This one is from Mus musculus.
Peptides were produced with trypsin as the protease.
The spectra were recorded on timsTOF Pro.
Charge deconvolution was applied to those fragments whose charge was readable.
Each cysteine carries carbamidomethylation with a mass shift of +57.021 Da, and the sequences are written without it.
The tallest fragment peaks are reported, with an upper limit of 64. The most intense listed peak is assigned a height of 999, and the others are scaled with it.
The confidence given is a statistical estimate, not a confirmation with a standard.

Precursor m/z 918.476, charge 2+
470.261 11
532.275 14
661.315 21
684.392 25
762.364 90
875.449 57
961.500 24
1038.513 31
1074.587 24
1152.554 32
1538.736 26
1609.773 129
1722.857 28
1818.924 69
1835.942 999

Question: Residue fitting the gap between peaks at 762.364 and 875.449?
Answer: The distance between the peaks is 113.085, which fits the residue mass of leucine or isoleucine (L/I), 113.084.

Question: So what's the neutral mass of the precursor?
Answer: Result 1834.937 Da; calc: (m/z − 1.00728) × 2.

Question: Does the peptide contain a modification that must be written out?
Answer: Yep: hydroxyisobutyrylation on K6.

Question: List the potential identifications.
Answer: ILAGDK[hydroxyisobutyryl]NYITEDELR (prob. 90%)

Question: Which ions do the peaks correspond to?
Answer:
- b5, 470.261
- y4, 532.275
- y5, 661.315
- b6, 684.392
- y6, 762.364
- y7, 875.449
- b8, 961.500
- y8, 1038.513
- b9, 1074.587
- y9, 1152.554
- y12, 1538.736
- y13, 1609.773
- y14, 1722.857
- p, 1835.942

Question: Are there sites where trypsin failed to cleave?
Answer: Zero.

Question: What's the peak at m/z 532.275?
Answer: m/z 532.275 is assigned as y4, that is, the last 4 residues (DELR), charge 1+.

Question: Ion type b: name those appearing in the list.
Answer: b5, b6, b8 and b9.